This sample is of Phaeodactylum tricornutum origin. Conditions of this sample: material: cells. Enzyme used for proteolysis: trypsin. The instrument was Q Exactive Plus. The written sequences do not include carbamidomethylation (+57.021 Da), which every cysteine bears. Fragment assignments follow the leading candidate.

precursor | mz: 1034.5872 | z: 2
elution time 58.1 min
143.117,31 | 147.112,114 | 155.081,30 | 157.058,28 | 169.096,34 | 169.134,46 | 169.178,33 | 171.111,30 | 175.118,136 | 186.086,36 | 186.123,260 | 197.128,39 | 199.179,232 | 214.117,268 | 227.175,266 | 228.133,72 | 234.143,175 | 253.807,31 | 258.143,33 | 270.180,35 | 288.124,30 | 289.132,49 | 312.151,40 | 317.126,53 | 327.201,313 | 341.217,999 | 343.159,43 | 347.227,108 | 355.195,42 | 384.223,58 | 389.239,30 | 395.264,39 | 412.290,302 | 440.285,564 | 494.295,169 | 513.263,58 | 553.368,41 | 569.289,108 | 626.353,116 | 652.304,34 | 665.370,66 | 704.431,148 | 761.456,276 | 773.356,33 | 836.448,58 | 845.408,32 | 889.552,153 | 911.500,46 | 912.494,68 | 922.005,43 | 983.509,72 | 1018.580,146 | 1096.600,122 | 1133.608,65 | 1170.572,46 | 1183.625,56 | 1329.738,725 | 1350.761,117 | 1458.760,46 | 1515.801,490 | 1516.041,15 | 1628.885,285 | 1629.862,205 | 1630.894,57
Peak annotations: 147.112 = y1; 234.143 = y2; 347.227 = y3; 494.295 = y4; 704.431 = y6; 761.456 = y7; 889.552 = y8; 1018.580 = y9; 1133.608 = y10; 1329.738 = y12; 665.370 = y12²⁺; 1515.801 = y14; 1628.885 = y15; 227.175 = b2; 341.217 = b3; 440.285 = b4; 553.368 = b5; 912.494 = y17-H2O²⁺; 199.179 = a2; 412.290 = a4; 143.117 = IG-CO internal; 155.081 = GP internal; 169.134 = PV-CO internal; 171.111 = IG internal; 186.123 = KG internal; 197.128 = PV internal; 214.117 = NV internal; 228.133 = IN internal; 258.143 = EK internal; 270.180 = VIG internal; 327.201 = INV internal; 384.223 = NVIG internal; 569.289 = PVDEK internal
Call: IINVIGEPVDEKGPIFLSK - 0.99
Elemental formula: C96H158N22O28 | Calculated monoisotopic mass: 2067.1616 Da | Precursor mass error: -0.8 ppm | Bond coverage: 14 of 18 | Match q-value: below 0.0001 | Protein: ATP synthase subunit beta (atpB, B7FS46) | Taxon: Phaeodactylum tricornutum | Stretches of unproven order: G6-E7, P8-V9, P14-I15